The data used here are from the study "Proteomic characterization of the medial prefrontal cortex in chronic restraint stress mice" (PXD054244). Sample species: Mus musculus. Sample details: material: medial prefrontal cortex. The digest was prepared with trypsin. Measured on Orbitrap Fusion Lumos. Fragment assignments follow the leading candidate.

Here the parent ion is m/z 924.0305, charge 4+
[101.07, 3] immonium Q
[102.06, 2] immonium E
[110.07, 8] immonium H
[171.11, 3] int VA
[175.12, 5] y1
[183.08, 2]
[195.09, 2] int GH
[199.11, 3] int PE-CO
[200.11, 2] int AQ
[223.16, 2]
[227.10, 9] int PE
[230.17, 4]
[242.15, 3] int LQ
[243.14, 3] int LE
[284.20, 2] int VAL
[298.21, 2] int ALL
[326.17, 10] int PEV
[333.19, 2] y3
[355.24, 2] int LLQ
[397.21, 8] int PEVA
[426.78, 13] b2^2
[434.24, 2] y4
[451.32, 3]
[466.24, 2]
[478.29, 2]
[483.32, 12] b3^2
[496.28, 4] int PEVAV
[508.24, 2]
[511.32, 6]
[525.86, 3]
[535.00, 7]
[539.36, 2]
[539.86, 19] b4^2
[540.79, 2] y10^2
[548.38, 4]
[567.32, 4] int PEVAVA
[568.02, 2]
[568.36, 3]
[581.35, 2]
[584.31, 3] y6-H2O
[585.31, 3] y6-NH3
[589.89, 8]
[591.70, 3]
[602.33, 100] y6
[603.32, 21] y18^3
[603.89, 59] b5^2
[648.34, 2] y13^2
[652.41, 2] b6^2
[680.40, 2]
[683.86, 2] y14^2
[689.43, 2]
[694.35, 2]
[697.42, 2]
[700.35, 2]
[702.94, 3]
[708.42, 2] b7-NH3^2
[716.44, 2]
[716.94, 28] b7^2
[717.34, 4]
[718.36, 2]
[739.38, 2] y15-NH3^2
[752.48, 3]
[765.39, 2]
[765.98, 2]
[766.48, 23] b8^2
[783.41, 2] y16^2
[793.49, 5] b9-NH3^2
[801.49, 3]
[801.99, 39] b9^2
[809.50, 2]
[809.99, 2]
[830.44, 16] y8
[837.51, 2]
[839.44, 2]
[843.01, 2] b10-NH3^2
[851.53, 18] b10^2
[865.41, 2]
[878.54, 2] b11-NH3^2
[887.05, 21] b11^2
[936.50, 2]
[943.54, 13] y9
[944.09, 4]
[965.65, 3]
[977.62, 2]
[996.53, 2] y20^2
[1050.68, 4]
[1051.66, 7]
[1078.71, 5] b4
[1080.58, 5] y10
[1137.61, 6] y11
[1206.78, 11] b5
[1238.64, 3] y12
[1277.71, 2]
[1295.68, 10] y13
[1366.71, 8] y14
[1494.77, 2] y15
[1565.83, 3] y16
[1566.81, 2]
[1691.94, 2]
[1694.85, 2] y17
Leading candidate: (tmtpro)-K(tmtpro)DLLQPEVAVALLEAQAGTGHIIDPATSAR
Confidence: secure
Formula: C151[13C]14H276N40[15N]4O50; Monoisotopic mass: 3692.0758 Da; Mass error: +4.6 ppm; Explained intensity: 82%; Bonds covered: 25 of 29; Protein's organism: Mus musculus; Order not shown by the fragments: K1-D2, I23-D24, P25-A26, S28-A29